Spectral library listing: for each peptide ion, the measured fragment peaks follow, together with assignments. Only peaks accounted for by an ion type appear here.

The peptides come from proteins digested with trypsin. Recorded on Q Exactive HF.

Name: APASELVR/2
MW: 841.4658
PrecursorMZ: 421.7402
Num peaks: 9
141.102 62 a2
158.093 26 y1-NH3
169.097 49 b2
175.119 68 y1
240.134 17 b3
274.189 24 y2
603.346 73 y5
674.383 100 y6
771.434 20 y7
Certainty: 99%

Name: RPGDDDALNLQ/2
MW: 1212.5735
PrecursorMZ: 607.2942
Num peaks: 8
130.050 88 y1-NH3
147.076 100 y1
254.162 35 b2
260.161 28 y2
656.265 62 b6
727.304 70 b7
926.433 30 a9
954.424 86 b9
Certainty: 99%

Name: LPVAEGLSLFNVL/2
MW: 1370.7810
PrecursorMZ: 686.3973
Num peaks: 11
120.081 100 imm(F)
211.143 16 b2
268.165 16 int PVA
381.253 7 b4
397.208 22 int PVAE
539.321 14 a6
567.312 10 b6
680.396 10 b7
749.414 36 b8-H2O
767.429 22 b8
862.502 18 y8
Certainty: 99%